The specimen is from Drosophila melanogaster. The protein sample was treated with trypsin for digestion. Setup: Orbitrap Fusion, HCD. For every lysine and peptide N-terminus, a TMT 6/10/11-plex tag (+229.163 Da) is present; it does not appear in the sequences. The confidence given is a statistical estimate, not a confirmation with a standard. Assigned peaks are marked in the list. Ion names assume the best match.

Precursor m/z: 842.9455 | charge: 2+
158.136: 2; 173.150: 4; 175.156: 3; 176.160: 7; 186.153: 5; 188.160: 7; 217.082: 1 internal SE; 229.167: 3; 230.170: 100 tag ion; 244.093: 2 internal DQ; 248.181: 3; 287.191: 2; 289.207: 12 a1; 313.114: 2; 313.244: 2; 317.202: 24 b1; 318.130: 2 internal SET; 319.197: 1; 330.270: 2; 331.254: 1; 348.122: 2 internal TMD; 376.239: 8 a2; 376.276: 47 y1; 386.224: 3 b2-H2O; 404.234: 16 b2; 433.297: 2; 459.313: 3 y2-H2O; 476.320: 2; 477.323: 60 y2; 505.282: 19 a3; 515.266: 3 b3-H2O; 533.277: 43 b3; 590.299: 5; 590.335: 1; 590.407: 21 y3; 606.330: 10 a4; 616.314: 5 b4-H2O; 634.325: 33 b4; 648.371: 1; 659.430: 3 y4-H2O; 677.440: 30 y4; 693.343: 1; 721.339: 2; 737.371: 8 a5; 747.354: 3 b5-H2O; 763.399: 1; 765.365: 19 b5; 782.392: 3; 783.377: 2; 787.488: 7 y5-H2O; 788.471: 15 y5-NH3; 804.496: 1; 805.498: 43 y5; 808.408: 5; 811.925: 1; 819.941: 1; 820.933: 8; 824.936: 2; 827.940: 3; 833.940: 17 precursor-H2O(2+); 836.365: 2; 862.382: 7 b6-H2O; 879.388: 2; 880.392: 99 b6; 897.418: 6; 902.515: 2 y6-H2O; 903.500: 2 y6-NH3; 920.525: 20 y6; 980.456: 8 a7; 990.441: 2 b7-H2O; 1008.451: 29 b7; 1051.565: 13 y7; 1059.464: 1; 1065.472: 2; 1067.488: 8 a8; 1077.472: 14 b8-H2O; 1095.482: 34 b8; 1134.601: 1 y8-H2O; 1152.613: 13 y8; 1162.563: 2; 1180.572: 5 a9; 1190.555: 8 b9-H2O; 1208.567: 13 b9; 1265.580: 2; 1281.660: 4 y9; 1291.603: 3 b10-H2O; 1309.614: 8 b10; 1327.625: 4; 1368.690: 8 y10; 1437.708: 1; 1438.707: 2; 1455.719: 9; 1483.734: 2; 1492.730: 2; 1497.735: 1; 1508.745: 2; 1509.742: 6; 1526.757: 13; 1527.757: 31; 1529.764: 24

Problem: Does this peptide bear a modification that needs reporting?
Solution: None.

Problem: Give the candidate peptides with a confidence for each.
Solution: SSETMDQSITK
Confidence: 99%
Could also be: none found

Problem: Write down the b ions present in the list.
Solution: b1, b2, b3, b4, b5, b6, b7, b8, b9 and b10.

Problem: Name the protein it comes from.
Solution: Protein Rae1 (Rae1, Q9W2E7), residues 289 to 299.

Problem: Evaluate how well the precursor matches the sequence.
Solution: That is an error of +0.6 ppm, since the calculated m/z is 842.9450.

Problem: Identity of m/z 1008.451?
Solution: The peak at m/z 1008.451 is b7: the first 7 residues (SSETMDQ), charge 1+.